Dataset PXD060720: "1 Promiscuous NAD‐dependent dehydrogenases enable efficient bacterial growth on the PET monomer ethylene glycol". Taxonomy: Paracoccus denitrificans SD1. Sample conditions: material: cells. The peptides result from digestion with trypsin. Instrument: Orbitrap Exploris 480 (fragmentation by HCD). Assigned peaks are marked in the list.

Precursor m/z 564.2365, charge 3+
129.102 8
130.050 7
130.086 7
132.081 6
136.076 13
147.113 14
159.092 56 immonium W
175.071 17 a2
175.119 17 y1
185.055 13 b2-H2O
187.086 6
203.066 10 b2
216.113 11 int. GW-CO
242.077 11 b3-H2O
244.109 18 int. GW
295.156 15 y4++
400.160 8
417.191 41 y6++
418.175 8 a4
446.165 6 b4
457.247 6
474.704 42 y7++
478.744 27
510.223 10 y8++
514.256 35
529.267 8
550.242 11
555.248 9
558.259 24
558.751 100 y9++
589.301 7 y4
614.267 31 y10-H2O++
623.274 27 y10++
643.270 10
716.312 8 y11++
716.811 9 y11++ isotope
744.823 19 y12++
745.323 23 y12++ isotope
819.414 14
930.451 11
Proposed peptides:
1) DSGWEPAN[Deamidated]EDERER (prob. 0.98)
Mods: deamidation on N8
Formula: C68H99N21O30
Calculated monoisotopic mass: 1689.6867 Da
Error: +0.6 ppm
Intensity explained: 69%
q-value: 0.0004
Protein's organism: Paracoccus denitrificans
Residues whose order the peaks leave open: D1-S2, E9-D10, E11-E13